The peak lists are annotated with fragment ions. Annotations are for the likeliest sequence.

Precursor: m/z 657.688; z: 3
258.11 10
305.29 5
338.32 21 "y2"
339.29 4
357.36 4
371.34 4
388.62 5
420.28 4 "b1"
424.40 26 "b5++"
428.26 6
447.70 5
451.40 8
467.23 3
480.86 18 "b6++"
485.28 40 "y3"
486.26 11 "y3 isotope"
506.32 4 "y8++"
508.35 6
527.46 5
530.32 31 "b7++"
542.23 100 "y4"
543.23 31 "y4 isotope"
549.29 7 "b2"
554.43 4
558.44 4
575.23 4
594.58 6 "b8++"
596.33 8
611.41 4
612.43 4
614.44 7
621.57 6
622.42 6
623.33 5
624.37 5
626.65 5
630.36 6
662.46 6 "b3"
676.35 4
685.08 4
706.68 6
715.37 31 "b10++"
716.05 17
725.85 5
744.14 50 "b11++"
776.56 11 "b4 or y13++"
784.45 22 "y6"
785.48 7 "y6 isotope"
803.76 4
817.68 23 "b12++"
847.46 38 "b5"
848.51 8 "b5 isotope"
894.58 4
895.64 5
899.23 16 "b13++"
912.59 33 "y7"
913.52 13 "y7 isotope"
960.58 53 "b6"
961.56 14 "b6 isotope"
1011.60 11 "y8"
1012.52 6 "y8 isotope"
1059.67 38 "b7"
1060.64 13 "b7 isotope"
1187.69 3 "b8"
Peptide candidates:
1) [+304.2054]-DEINALVQELGFYR, 0.99
Modified residues: an iTRAQ 8-plex tag on the N-terminus
Chemical formula: C82[13C]7H139N22[15N]O27
Matched intensity: 80%
Backbone bonds with an ion: 11 of 13
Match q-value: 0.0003
Measured neutral mass: 1970.042 Da
Order not fixed by the main ion series: N4-A5, E9-L10

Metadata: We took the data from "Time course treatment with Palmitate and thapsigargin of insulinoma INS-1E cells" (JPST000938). Derived from Rattus rattus. The sample: material: INS-1E insulinoma cells; strain: INS-1E. Enzymatic digestion was performed using trypsin. Acquisition details: instrument LTQ Orbitrap Velos, fragmentation CID. Fragment masses are of low resolution, good to about 0.5 m/z.